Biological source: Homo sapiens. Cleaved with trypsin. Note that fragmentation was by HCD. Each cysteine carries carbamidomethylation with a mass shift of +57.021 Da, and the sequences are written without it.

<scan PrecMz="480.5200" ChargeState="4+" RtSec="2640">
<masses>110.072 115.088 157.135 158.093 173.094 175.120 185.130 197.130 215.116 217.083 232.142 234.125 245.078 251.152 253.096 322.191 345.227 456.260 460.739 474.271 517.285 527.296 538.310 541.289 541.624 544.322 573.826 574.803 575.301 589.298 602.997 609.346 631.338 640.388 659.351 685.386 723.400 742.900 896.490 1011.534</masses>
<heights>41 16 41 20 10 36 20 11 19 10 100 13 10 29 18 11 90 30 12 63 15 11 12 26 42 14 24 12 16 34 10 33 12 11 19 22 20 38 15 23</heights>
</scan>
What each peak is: 110.072 [immonium H], 157.135 [a2], 158.093 [y1-NH3], 175.120 [y1], 185.130 [b2], 215.116 [y2-NH3], 217.083 [int DE-CO], 232.142 [y2], 245.078 [int DE], 251.152 [int LH], 253.096 [int HD], 322.191 [int ALH], 345.227 [y3], 456.260 [y4-H2O], 474.271 [y4], 538.310 [b9++], 541.289 [y14+++], 541.624 [y14+++ isotope], 573.826 [b10++], 589.298 [y5], 609.346 [b11++], 685.386 [y12++], 723.400 [b13++], 742.900 [y13++]
Candidate sequences:
  LALHDQQLRAALDELGR | 0.99
Molecular formula: C82H139N27O26; Calculated monoisotopic mass: 1918.0385 Da; Precursor error: +6.5 ppm; Matched intensity: 78%; Bonds covered: 12 of 16; Source protein: Vimentin-type intermediate filament-associated coiled-coil protein (VMAC, Q2NL98); Protein positions: 44-60